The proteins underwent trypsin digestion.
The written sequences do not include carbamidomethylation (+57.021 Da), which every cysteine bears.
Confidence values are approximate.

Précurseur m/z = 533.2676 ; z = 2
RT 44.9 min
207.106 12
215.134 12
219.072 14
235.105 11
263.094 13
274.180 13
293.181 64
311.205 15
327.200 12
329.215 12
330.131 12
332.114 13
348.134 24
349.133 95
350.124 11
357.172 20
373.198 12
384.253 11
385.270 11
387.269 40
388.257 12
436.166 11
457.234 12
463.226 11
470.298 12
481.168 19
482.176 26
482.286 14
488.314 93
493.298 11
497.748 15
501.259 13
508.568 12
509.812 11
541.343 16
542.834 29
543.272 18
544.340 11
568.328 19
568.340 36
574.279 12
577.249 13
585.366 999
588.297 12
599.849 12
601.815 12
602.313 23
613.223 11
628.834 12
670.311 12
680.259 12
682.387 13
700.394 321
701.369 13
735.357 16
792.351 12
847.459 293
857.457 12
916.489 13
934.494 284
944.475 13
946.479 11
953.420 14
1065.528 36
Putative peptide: MSFDPTLVR
Certainty: 99%
Next best: none found
Modifications: none
Chemical formula: C47H76N12O14S
Precursor mass error: -11.1 ppm
Matched intensity: 76%
Bonds covered: 7 of 8
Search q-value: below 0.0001
Marked peaks:
235.105 → SF internal
293.181 → y5²⁺
348.134 → b3-H2O
387.269 → y3
470.298 → y4-H2O
481.168 → b4
488.314 → y4
568.340 → y5-NH3
585.366 → y5
682.387 → y6-H2O
700.394 → y6
792.351 → b7
847.459 → y7
916.489 → y8-H2O
934.494 → y8
1065.528 → p